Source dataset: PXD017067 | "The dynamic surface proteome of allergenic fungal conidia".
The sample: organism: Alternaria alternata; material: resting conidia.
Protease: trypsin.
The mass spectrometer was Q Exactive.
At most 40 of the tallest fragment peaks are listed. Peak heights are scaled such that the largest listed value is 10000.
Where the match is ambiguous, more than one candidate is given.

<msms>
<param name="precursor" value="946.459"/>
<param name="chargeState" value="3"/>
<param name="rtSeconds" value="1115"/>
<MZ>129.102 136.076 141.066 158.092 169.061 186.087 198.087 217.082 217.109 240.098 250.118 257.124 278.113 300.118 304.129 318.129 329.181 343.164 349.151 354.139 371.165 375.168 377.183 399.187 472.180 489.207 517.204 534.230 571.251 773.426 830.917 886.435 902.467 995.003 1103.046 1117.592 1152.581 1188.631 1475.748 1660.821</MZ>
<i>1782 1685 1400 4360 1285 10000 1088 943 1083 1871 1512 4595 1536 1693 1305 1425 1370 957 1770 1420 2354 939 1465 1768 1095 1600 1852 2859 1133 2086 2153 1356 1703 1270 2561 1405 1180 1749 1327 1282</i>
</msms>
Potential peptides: {"NAANYVSETVQGQSAEASKEGNKQQAK": 0.90}
Modified residues: none
Chemical formula: C116H189N37O46
Calculated monoisotopic mass: 2836.3587 Da
Explained intensity: 84%
Neutral mass: 2836.355 Da
Order not fixed by the main ion series: N1-A2, S7-E8, T9-Q11, G12-Q13, S14-E16, S18-K19, G21-K27
Peak assignments: 129.102 = y1-H2O, 136.076 = immonium Y, 158.092 = a2, 169.061 = b2-NH3, 186.087 = b2, 217.082 = int SE, 240.098 = b3-NH3, 250.118 = int NY-CO, 257.124 = b3, 278.113 = int NY, 300.118 = int SET-H2O, 318.129 = int SET, 329.181 = y3-NH3, 349.151 = int ANY, 354.139 = b4-NH3, 371.165 = b4, 377.183 = int NYV, 517.204 = b5-NH3, 534.230 = b5, 773.426 = y7, 830.917 = y16(2+), 886.435 = y17-NH3(2+), 902.467 = y8, 995.003 = y19(2+), 1103.046 = y21(2+), 1117.592 = y10, 1152.581 = y22(2+), 1188.631 = y11, 1475.748 = y14, 1660.821 = y16